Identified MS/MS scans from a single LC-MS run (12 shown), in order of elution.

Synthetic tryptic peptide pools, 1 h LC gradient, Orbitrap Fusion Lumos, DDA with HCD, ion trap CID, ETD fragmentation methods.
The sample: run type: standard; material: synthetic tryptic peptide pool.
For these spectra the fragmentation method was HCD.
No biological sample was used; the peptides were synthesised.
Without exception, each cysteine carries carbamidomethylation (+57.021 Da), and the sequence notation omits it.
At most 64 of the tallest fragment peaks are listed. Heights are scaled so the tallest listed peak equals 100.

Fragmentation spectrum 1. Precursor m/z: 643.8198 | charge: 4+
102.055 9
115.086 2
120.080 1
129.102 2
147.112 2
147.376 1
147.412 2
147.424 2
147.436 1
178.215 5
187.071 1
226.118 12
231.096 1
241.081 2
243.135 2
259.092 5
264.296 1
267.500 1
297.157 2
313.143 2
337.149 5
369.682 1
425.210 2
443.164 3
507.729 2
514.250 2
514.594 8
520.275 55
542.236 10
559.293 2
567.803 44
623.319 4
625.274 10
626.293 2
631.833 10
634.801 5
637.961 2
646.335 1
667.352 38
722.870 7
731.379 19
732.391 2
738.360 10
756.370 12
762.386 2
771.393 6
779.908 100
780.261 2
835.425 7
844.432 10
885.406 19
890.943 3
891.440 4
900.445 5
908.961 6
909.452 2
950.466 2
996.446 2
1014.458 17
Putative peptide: M[Oxidation]SHAVTIEEPQAQPQVSQTRYR
Conf.: strong, 90%
Alternatives: none close
Modified residues: oxidation on M1; Elemental formula: C108H174N34O37S; Precursor mass error: +0.0 ppm; Bonds covered: 9 of 21; Residues the ladder does not order: M1-A4, T6-I7, P14-R22
Identified fragments: [(102.055, "immonium E"), (226.118, "int(PQ)"), (231.096, "int(EE-CO)"), (241.081, "int(EE-H2O)"), (243.135, "int(IE)"), (259.092, "int(EE)"), (297.157, "int(PQA)"), (313.143, "b6-H2O++"), (369.682, "b7-H2O++"), (425.210, "int(PQAQ)"), (443.164, "b4"), (507.729, "b9++"), (514.250, "a5"), (520.275, "y13+++"), (542.236, "b5"), (559.293, "y9-NH3++"), (567.803, "y9++"), (623.319, "y10-NH3++"), (625.274, "b6-H2O"), (631.833, "y10++"), (667.352, "y11++"), (722.870, "y12-NH3++"), (731.379, "y12++"), (738.360, "b7-H2O"), (756.370, "b7"), (771.393, "y13-NH3++"), (779.908, "y13++"), (835.425, "y14-H2O++"), (844.432, "y14++"), (885.406, "b8"), (900.445, "y15-NH3++"), (908.961, "y15++"), (909.452, "y15++ 13C"), (950.466, "b9-CH4SO"), (996.446, "b9-H2O"), (1014.458, "b9")]

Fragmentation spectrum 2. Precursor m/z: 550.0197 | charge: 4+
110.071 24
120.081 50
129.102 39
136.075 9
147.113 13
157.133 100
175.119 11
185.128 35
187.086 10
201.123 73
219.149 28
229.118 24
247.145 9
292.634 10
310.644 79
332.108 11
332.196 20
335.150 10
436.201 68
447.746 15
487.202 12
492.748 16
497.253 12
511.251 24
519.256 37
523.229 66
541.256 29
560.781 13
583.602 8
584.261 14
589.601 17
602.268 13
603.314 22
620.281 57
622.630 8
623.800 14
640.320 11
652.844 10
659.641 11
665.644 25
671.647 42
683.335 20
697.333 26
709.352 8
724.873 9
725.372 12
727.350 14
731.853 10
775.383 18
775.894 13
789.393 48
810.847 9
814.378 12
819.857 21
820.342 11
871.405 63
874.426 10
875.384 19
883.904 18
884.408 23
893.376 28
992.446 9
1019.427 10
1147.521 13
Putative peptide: ALFVKTCTFHVSGEPSTCR
Conf.: very strong, 99%
Alternatives: none close
Modified residues: only the fixed ones; Elemental formula: C95H149N27O29S2; Precursor mass error: +1.9 ppm; Bonds covered: 13 of 18; Residues the ladder does not order: T6-H10, S12-G13
Identified fragments: [(110.071, "immonium H"), (120.081, "immonium F"), (157.133, "a2"), (175.119, "y1"), (185.128, "b2"), (219.149, "int(FV-CO)"), (247.145, "int(FV)"), (310.644, "y5++"), (332.196, "b3"), (335.150, "y2"), (436.201, "y3"), (523.229, "y4"), (589.601, "y15+++"), (602.268, "y5-H2O"), (603.314, "b10++"), (620.281, "y5"), (622.630, "y16+++"), (652.844, "b11++"), (671.647, "y17+++"), (709.352, "y18+++"), (724.873, "b13++"), (725.372, "b13++ 13C"), (789.393, "b14++"), (810.847, "y14-H2O++"), (819.857, "y14++"), (883.904, "y15++"), (884.408, "y15++ 13C"), (893.376, "y8"), (992.446, "y9")]

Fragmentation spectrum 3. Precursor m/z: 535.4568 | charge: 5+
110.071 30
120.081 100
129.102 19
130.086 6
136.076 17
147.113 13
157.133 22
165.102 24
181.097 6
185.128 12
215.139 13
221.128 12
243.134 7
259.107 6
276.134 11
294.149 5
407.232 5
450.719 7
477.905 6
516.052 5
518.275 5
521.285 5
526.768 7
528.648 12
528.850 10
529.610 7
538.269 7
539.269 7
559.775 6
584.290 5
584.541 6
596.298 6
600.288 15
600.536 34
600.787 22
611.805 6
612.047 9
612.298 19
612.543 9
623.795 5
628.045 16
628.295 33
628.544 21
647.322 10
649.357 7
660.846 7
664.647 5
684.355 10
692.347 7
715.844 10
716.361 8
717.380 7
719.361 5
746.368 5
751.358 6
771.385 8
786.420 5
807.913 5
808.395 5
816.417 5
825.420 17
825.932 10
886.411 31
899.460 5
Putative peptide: FQYCHSHVLAHAYCLHLEIM[Oxidation]K
Conf.: very strong, 99%
Alternatives: none close
Modified residues: oxidation on M20; Elemental formula: C120H177N33O31S3; Precursor mass error: +1.0 ppm; Bonds covered: 12 of 20; Residues the ladder does not order: F1-Q2, Y3-C4, H5-V8, Y13-L15, L17-E18
Identified fragments: [(110.071, "immonium H"), (120.081, "immonium F"), (129.102, "y1-H2O"), (130.086, "y1-NH3"), (136.076, "immonium Y"), (147.113, "y1"), (259.107, "b2-NH3"), (276.134, "b2"), (294.149, "y2"), (407.232, "y3"), (611.805, "y9++"), (647.322, "y10++"), (649.357, "y5"), (692.347, "y17+++"), (715.844, "y11++"), (719.361, "y12-CH4SO++"), (751.358, "y12++"), (786.420, "y6"), (807.913, "y13++")]

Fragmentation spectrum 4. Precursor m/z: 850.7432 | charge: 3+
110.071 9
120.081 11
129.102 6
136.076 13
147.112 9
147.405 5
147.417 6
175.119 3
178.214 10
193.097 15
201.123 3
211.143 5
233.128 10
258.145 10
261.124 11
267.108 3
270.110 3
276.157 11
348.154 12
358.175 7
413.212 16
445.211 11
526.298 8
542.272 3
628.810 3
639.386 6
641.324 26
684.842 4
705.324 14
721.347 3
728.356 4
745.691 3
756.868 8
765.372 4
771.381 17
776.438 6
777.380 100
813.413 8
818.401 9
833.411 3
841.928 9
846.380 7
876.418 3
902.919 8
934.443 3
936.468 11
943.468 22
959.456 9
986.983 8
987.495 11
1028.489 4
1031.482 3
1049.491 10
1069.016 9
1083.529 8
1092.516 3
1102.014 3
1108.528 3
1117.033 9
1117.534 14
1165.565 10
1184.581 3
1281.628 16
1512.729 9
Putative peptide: GYPPYSPYIGSSPTFCHLLHEK
Conf.: very strong, 99%
Alternatives: none close
Modified residues: only the fixed ones; Elemental formula: C119H168N28O33S; Precursor mass error: +1.1 ppm; Bonds covered: 18 of 21; Residues the ladder does not order: G1-Y2, P4-Y5, P7-Y8
Identified fragments: [(110.071, "immonium H"), (120.081, "immonium F"), (129.102, "y1-H2O"), (136.076, "immonium Y"), (147.112, "y1"), (193.097, "a2"), (233.128, "int(YP-CO)"), (258.145, "y2-H2O"), (261.124, "int(YP)"), (267.108, "int(HE)"), (276.157, "y2"), (348.154, "int(PYS)"), (358.175, "int(YPP)"), (413.212, "y3"), (445.211, "int(PPYS)"), (526.298, "y4"), (542.272, "y8++"), (639.386, "y5"), (641.324, "y10++"), (684.842, "y11++"), (705.324, "int(PPYSPY)"), (721.347, "int(PYSPYI)"), (728.356, "y12++"), (756.868, "y13++"), (776.438, "y6"), (777.380, "y20+++"), (813.413, "y14++"), (934.443, "y16-H2O++"), (936.468, "y7"), (943.468, "y16++"), (986.983, "y17++"), (987.495, "y17++ 13C"), (1083.529, "y8"), (1108.528, "y19-NH3++"), (1117.033, "y19++"), (1117.534, "y19++ 13C"), (1165.565, "y20++"), (1184.581, "y9"), (1281.628, "y10"), (1512.729, "y13")]

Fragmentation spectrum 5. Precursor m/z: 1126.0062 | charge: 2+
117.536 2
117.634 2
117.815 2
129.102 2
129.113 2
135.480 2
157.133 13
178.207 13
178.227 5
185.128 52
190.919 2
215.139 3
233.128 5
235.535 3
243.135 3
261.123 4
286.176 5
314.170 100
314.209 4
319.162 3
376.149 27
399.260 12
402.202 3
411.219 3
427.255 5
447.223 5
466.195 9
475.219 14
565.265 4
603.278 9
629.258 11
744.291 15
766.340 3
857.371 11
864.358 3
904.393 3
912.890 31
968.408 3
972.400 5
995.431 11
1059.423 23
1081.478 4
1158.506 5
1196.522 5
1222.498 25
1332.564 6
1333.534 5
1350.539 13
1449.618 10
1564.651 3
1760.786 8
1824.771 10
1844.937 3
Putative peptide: LAEIPYDVQYSDIDYM[Oxidation]DGK
Conf.: very strong, 99%
Alternatives: none close
Modified residues: oxidation on M16; Elemental formula: C100H147N21O36S; Precursor mass error: -2.7 ppm; Bonds covered: 15 of 18; Residues the ladder does not order: L1-A2, D17-K19
Identified fragments: [(129.102, "y1-H2O"), (157.133, "a2"), (185.128, "b2"), (215.139, "int(EI-CO)"), (233.128, "int(PY-CO)"), (243.135, "int(EI)"), (261.123, "int(PY)"), (286.176, "a3"), (314.170, "b3"), (319.162, "y3"), (376.149, "int(PYD)"), (399.260, "a4"), (402.202, "y4-CH4SO"), (411.219, "int(AEIP)"), (427.255, "b4"), (466.195, "y4"), (475.219, "int(PYDV)"), (565.265, "y5-CH4SO"), (603.278, "int(PYDVQ)"), (629.258, "y5"), (744.291, "y6"), (766.340, "int(PYDVQY)"), (857.371, "y7"), (864.358, "y14++"), (912.890, "y15++"), (972.400, "y8"), (995.431, "y9-CH4SO"), (1059.423, "y9"), (1158.506, "y10-CH4SO"), (1222.498, "y10"), (1332.564, "y11-H2O"), (1333.534, "y11-NH3"), (1350.539, "y11"), (1449.618, "y12"), (1564.651, "y13"), (1760.786, "y15-CH4SO"), (1824.771, "y15")]

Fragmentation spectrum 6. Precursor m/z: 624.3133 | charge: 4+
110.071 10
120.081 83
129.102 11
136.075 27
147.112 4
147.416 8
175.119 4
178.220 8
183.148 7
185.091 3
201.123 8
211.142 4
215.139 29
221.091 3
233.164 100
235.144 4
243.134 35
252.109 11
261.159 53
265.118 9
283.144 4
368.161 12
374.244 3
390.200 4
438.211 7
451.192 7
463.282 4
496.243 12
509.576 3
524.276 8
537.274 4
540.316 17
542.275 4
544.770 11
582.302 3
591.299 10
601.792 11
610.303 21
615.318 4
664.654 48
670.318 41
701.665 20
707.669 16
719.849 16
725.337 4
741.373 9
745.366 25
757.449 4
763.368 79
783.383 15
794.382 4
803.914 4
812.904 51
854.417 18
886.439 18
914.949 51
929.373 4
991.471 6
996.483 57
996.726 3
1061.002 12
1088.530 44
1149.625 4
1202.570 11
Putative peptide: LFLEYGFVSVHNPHACVYVSR
Conf.: very strong, 99%
Alternatives: none close
Modified residues: only the fixed ones; Elemental formula: C116H168N30O30S; Precursor mass error: -0.9 ppm; Bonds covered: 17 of 20; Residues the ladder does not order: C16-V17, Y18-S20
Identified fragments: [(110.071, "immonium H"), (120.081, "immonium F"), (136.075, "immonium Y"), (175.119, "y1"), (215.139, "int(LE-CO)"), (221.091, "int(YG)"), (233.164, "a2"), (243.134, "int(LE)"), (252.109, "int(HN)"), (261.159, "b2"), (368.161, "int(YGF)"), (374.244, "b3"), (390.200, "int(FLE)"), (438.211, "int(SVHN)"), (496.243, "y8++"), (524.276, "y4"), (542.275, "y14+++"), (544.770, "y9++"), (591.299, "y15+++"), (601.792, "y10++"), (610.303, "y16+++"), (664.654, "y17+++"), (670.318, "y11++"), (707.669, "y18+++"), (719.849, "y12++"), (745.366, "y19+++"), (763.368, "y13++"), (783.383, "y6"), (794.382, "y20+++"), (812.904, "y14++"), (854.417, "y7"), (886.439, "y15++"), (914.949, "y16++"), (991.471, "y8"), (996.483, "y17++"), (1061.002, "y18++"), (1088.530, "y9"), (1202.570, "y10")]

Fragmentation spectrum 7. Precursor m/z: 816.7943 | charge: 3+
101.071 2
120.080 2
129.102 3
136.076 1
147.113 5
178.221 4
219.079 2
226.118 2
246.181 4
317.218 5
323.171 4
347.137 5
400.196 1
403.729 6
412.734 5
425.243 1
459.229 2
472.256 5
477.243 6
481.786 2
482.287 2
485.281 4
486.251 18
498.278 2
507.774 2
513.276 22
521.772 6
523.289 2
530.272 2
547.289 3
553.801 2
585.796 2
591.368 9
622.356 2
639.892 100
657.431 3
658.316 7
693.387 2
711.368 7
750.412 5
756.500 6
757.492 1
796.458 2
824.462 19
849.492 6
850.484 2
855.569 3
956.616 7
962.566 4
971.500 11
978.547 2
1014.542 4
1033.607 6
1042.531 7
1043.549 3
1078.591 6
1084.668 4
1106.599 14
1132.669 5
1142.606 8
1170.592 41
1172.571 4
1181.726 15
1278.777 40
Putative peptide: DRQLPTLM[Oxidation]AQPPQTVVQVLAVK
Conf.: very strong, 99%
Alternatives: none close
Modified residues: oxidation on M8; Elemental formula: C108H186N30O32S; Precursor mass error: +1.7 ppm; Bonds covered: 16 of 21; Residues the ladder does not order: D1-Q3, P5-T6, Q17-L19
Identified fragments: [(101.071, "immonium Q"), (129.102, "y1-H2O"), (147.113, "y1"), (219.079, "int(M[Oxidation]A)"), (226.118, "int(QP)"), (246.181, "y2"), (317.218, "y3"), (323.171, "int(QPP)"), (347.137, "int(M[Oxidation]AQ)"), (400.196, "b3"), (403.729, "b7-H2O++"), (412.734, "b7++"), (459.229, "int(PTLM[Oxidation])"), (477.243, "b8-H2O++"), (485.281, "a4"), (486.251, "b8++"), (513.276, "b4"), (521.772, "b9++"), (523.289, "int(PPQTV)"), (530.272, "int(PTLM[Oxidation]A)"), (585.796, "b10++"), (591.368, "y11++"), (622.356, "int(PPQTVV)"), (639.892, "y12++"), (657.431, "y6"), (658.316, "int(PTLM[Oxidation]AQ)"), (711.368, "b6"), (756.500, "y7"), (757.492, "y7 13C"), (796.458, "a7"), (824.462, "b7"), (855.569, "y8"), (956.616, "y9"), (971.500, "b8"), (978.547, "b9-CH4SO"), (1014.542, "a9"), (1042.531, "b9"), (1043.549, "b9 13C"), (1084.668, "y10"), (1106.599, "b10-CH4SO"), (1142.606, "b21-H2O++"), (1170.592, "b10"), (1181.726, "y11"), (1278.777, "y12")]

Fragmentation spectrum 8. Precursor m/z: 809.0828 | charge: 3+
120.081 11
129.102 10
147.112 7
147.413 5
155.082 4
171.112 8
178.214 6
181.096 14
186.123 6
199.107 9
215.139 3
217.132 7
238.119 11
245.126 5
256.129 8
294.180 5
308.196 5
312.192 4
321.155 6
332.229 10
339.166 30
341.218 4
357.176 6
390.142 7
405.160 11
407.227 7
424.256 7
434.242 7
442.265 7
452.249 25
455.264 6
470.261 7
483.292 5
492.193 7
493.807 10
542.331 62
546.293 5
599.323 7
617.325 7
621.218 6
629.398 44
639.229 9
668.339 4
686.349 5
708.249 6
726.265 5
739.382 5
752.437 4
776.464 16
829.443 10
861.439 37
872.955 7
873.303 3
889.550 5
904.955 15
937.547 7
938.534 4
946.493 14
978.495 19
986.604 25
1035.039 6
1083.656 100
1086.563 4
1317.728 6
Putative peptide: TGPTIFSPFCSM[Oxidation]PPLFPTVGKK
Conf.: very strong, 99%
Alternatives: none close
Modified residues: oxidation on M12; Elemental formula: C113H173N25O30S2; Precursor mass error: +1.8 ppm; Bonds covered: 14 of 21; Residues the ladder does not order: T1-P3, P8-F9, S11-M12, P17-V19, G20-K21
Identified fragments: [(120.081, "immonium F"), (129.102, "y1-H2O"), (147.112, "y1"), (155.082, "int(GP)"), (171.112, "int(PT-CO)"), (181.096, "int(PT-H2O)"), (186.123, "int(GK)"), (199.107, "int(PT)"), (215.139, "int(TI)"), (217.132, "int(PF-CO)"), (238.119, "b3-H2O"), (245.126, "int(PF)"), (256.129, "b3"), (294.180, "int(PTI-H2O)"), (308.196, "int(PPL)"), (312.192, "int(PTI)"), (332.229, "y3"), (339.166, "b4-H2O"), (357.176, "b4"), (405.160, "int(PFC)"), (442.265, "a5"), (452.249, "b5-H2O"), (455.264, "int(PPLF)"), (470.261, "b5"), (483.292, "int(PTVGK)"), (492.193, "int(SPFC)"), (493.807, "y9++"), (542.331, "y10++"), (546.293, "int(PTIFS)"), (599.323, "b6-H2O"), (617.325, "b6"), (629.398, "y6"), (639.229, "int(PFCSM[Oxidation])"), (686.349, "b7-H2O"), (739.382, "y13++"), (776.464, "y7"), (829.443, "y15-CH4SO++"), (861.439, "y15++"), (872.955, "y16-CH4SO++"), (889.550, "y8"), (904.955, "y16++"), (946.493, "y17-CH4SO++"), (978.495, "y17++"), (986.604, "y9"), (1035.039, "y18++"), (1083.656, "y10"), (1317.728, "y12")]

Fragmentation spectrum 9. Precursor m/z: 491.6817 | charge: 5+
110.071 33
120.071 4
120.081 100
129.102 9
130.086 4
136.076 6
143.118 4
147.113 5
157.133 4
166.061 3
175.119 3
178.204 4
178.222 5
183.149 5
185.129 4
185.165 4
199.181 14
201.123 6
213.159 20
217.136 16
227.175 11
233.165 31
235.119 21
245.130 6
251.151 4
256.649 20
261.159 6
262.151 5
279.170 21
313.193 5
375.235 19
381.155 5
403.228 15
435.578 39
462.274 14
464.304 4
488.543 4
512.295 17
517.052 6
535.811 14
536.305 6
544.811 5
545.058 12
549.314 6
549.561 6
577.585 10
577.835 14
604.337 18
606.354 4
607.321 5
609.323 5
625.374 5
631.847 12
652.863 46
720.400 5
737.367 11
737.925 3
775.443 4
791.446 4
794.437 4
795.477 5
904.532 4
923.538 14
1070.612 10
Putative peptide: FLENHLLLAVPHFGAGLLHISR
Conf.: very strong, 99%
Alternatives: none close
Modified residues: none; Elemental formula: C116H180N32O27; Precursor mass error: +1.0 ppm; Bonds covered: 12 of 21; Residues the ladder does not order: F1-L2, E3-L8, A9-V10, G14-A15, G16-L17
Identified fragments: [(110.071, "immonium H"), (120.081, "immonium F"), (157.133, "int(LA-CO)"), (175.119, "y1"), (185.129, "int(LA)"), (199.181, "int(LL-CO)"), (201.123, "int(IS)"), (227.175, "int(LL)"), (233.165, "a2"), (235.119, "int(PH)"), (251.151, "int(HL)"), (256.649, "y4++"), (261.159, "b2"), (262.151, "y2"), (313.193, "y5++"), (375.235, "y3"), (381.155, "int(ENH)"), (403.228, "y11+++"), (435.578, "y12+++"), (462.274, "y9++"), (512.295, "y4"), (535.811, "y10++"), (536.305, "y10++ 13C"), (604.337, "y11++"), (625.374, "y5"), (652.863, "y12++"), (737.367, "b6-NH3"), (737.925, "y14++"), (795.477, "y7"), (923.538, "y9"), (1070.612, "y10")]

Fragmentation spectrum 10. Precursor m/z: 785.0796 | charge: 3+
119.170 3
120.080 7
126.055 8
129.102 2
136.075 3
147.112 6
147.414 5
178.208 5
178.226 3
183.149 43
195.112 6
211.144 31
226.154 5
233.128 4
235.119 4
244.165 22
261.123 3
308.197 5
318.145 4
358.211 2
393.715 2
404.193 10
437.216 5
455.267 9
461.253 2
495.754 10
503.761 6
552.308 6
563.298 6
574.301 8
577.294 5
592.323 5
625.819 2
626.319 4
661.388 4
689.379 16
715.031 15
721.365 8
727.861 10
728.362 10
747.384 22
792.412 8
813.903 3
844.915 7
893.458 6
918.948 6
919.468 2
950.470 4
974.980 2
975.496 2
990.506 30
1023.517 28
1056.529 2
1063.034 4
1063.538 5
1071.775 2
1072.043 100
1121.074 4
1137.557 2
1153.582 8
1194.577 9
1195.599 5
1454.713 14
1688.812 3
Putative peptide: LPPPLFPHPYGFPTAFGLCPK
Conf.: very strong, 99%
Alternatives: none close
Modified residues: only the fixed ones; Elemental formula: C117H165N25O25S; Precursor mass error: +1.7 ppm; Bonds covered: 16 of 20; Residues the ladder does not order: L5-F6, P7-H8, P9-Y10, G17-L18
Identified fragments: [(120.080, "immonium F"), (129.102, "y1-H2O"), (136.075, "immonium Y"), (147.112, "y1"), (183.149, "a2"), (195.112, "int(PP)"), (211.144, "b2"), (226.154, "y2-H2O"), (233.128, "int(PY-CO)"), (235.119, "int(PH)"), (244.165, "y2"), (261.123, "int(PY)"), (308.197, "b3"), (318.145, "int(PYG)"), (358.211, "int(PLF)"), (404.193, "y3"), (455.267, "int(PPLF)"), (495.754, "y9++"), (574.301, "y5"), (592.323, "int(PLFPH)"), (689.379, "int(PPLFPH)"), (715.031, "y19+++"), (721.365, "y6"), (727.861, "y13++"), (728.362, "y13++ 13C"), (747.384, "y20+++"), (792.412, "y7"), (844.915, "y15++"), (893.458, "y8"), (974.980, "y17++"), (975.496, "b18++"), (990.506, "y9"), (1023.517, "y18++"), (1063.034, "y19-H2O++"), (1063.538, "y19-NH3++"), (1072.043, "y19++"), (1137.557, "y10"), (1194.577, "y11"), (1195.599, "y11 13C"), (1454.713, "y13"), (1688.812, "y15")]

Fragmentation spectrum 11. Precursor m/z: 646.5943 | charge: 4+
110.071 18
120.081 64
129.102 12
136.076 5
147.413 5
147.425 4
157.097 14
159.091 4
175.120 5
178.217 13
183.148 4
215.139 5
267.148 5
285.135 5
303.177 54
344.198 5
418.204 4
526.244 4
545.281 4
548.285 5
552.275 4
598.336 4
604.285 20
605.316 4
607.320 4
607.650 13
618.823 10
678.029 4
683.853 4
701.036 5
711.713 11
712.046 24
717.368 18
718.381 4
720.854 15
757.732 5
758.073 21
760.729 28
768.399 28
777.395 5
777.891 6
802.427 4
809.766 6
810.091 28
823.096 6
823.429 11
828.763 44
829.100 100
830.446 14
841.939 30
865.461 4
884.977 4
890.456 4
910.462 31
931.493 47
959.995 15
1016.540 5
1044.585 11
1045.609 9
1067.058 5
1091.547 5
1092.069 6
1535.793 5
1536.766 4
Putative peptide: VGFFTLVHFPQEHITLLWDQR
Conf.: very strong, 99%
Alternatives: none close
Modified residues: none; Elemental formula: C124H179N31O30; Precursor mass error: +1.8 ppm; Bonds covered: 17 of 20; Residues the ladder does not order: P10-H13
Identified fragments: [(110.071, "immonium H"), (120.081, "immonium F"), (129.102, "a2"), (157.097, "b2"), (159.091, "immonium W"), (175.120, "y1"), (215.139, "int(TL)"), (285.135, "int(HF)"), (303.177, "y2"), (418.204, "y3"), (552.275, "b5"), (604.285, "y4"), (607.320, "y14+++"), (678.029, "y16+++"), (711.713, "y17+++"), (712.046, "y17+++ 13C"), (717.368, "y5"), (718.381, "y5 13C"), (760.729, "y18+++"), (768.399, "y12++"), (809.766, "y19+++"), (828.763, "y20+++"), (829.100, "y20+++ 13C"), (830.446, "y6"), (841.939, "y13++"), (910.462, "y14++"), (931.493, "y7"), (959.995, "y15++"), (1016.540, "y16++"), (1044.585, "y8"), (1067.058, "y17++"), (1535.793, "y12")]

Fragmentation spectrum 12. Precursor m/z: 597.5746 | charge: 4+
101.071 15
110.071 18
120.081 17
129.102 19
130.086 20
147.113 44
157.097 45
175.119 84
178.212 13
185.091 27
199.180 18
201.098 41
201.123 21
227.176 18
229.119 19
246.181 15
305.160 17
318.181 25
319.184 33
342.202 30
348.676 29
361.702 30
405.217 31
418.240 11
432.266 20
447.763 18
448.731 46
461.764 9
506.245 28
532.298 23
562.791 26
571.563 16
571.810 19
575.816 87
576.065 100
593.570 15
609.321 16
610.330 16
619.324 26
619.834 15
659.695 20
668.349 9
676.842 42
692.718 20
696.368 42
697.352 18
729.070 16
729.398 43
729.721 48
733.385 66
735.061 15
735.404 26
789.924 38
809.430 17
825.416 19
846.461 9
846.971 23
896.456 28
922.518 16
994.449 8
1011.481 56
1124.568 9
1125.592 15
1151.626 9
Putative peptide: SPQVFHLLLDLLDAENHQAVK
Conf.: very strong, 99%
Alternatives: none close
Modified residues: none; Elemental formula: C108H171N29O32; Precursor mass error: +2.0 ppm; Bonds covered: 14 of 20; Residues the ladder does not order: S1-P2, Q3-F5, N16-A19
Identified fragments: [(101.071, "immonium Q"), (110.071, "immonium H"), (120.081, "immonium F"), (129.102, "y1-H2O"), (130.086, "y1-NH3"), (147.113, "y1"), (157.097, "a2"), (185.091, "b2"), (199.180, "int(LL-CO)"), (201.123, "int(LD-CO)"), (227.176, "int(LL)"), (229.119, "int(LD)"), (246.181, "y2"), (342.202, "int(LLD)"), (348.676, "b6++"), (405.217, "b7++"), (448.731, "y8++"), (461.764, "b8++"), (506.245, "y9++"), (562.791, "y10++"), (575.816, "b10++"), (609.321, "int(PQVFH)"), (610.330, "y16+++"), (619.324, "y11++"), (619.834, "y11++ 13C"), (676.842, "y12++"), (733.385, "y13++"), (735.061, "y19+++"), (735.404, "y19+++ 13C"), (789.924, "y14++"), (809.430, "b7"), (825.416, "y7"), (846.461, "b15++"), (896.456, "y8"), (922.518, "b8"), (994.449, "y9-NH3"), (1011.481, "y9"), (1124.568, "y10")]